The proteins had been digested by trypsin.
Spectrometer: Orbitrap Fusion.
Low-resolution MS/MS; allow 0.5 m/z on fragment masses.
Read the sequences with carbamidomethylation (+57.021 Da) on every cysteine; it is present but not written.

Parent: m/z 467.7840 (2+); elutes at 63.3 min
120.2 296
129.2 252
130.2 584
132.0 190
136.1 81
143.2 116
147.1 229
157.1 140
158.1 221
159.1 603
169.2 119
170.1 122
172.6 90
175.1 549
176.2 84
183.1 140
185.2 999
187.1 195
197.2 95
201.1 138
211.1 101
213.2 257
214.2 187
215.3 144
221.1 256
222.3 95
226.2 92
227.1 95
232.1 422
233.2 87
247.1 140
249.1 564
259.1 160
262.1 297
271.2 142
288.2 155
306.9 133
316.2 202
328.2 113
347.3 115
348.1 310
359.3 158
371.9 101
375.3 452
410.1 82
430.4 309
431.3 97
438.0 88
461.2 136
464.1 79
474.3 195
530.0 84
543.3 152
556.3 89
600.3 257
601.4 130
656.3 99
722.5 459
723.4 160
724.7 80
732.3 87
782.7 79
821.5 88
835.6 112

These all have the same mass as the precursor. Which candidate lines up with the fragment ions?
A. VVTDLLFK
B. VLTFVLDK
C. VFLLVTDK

Answer B: VLTFVLDK.

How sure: high, 99%
Fragment annotation: [(120.2, "imm. F"), (130.2, "y1-NH3"), (147.1, "y1"), (185.2, "a2"), (213.2, "b2"), (262.1, "y2"), (375.3, "y3"), (474.3, "y4"), (722.5, "y6"), (723.4, "y6 iso1"), (835.6, "y7")]